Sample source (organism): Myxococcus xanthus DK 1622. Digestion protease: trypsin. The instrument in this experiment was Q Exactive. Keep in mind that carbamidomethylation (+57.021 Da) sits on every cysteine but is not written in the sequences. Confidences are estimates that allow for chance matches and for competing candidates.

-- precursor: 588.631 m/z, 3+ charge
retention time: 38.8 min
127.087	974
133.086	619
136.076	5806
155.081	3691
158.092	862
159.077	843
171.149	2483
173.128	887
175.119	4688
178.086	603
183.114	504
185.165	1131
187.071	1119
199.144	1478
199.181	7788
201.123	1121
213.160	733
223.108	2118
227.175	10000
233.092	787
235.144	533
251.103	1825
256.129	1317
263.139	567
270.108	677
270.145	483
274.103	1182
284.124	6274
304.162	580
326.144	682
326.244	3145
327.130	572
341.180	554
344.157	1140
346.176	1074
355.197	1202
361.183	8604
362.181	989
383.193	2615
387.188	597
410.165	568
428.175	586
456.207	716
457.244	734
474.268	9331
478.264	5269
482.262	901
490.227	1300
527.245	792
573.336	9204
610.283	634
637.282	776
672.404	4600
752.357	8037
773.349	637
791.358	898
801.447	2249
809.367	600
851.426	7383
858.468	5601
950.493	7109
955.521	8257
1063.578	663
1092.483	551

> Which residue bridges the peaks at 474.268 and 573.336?
The spacing of 99.068 matches valine (V), whose residue mass is 99.068.

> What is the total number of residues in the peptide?
17 residues long.

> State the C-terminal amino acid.
Arginine [R].

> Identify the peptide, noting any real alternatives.
YSLSADATPGEVVIGER
Est. probability: 99%

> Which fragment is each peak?
- 127.087: int PG-CO
- 136.076: Imm-Y
- 155.081: int PG
- 158.092: y1-NH3
- 159.077: int SA
- 171.149: int VV-CO
- 173.128: int SL-CO
- 175.119: y1
- 183.114: int SL-H2O
- 185.165: int VI-CO
- 187.071: int AD
- 199.144: int VV
- 201.123: int SL
- 213.160: int VI
- 223.108: a2
- 233.092: b2-H2O
- 251.103: b2
- 256.129: int TPG
- 270.145: int ATP
- 274.103: int SAD
- 284.124: int PGE
- 304.162: y2
- 344.157: y3-NH3
- 346.176: b3-H2O
- 361.183: y3
- 383.193: int PGEV
- 387.188: int LSAD
- 457.244: y4-NH3
- 474.268: y4
- 478.264: y9++
- 482.262: int PGEVV
- 573.336: y5
- 637.282: b6
- 672.404: y6
- 791.358: b8-H2O
- 801.447: y7
- 809.367: b8
- 858.468: y8
- 955.521: y9
- 1092.483: b11
Probably mixed in: LLVVYVEGER, 2+, precursor 588.84. Ions: b2 227.175, b3 326.244, y4 490.227, y6 752.357, y7 851.426, y8 950.493, y9 1063.578